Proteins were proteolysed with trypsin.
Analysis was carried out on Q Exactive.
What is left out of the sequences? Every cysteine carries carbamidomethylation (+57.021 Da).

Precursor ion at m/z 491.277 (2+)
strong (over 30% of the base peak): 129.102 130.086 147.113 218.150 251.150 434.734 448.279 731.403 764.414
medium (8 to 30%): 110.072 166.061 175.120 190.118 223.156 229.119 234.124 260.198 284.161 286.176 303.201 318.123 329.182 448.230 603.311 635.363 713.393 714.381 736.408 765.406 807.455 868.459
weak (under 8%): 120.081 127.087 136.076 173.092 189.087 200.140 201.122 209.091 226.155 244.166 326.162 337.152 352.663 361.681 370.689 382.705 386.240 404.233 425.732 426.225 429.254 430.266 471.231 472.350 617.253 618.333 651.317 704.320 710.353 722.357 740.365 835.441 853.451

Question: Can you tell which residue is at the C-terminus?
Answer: Lysine, written K.

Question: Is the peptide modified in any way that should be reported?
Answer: No.

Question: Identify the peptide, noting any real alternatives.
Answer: LHLRDEAK
Est. probability: 99%
Alternatives: n/a

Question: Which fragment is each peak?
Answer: 147.113 y1; 218.150 y2; 731.403 y6; 868.459 y7; 434.734 y7++; 251.150 b2; 635.363 b5; 382.705 b6++; 835.441 b7; 129.102 y1-H2O; 130.086 y1-NH3; 200.140 y2-H2O; 201.122 y2-NH3; 329.182 y3-H2O; 713.393 y6-H2O; 714.381 y6-NH3; 425.732 y7-H2O++; 426.225 y7-NH3++; 223.156 a2; 110.072 H immonium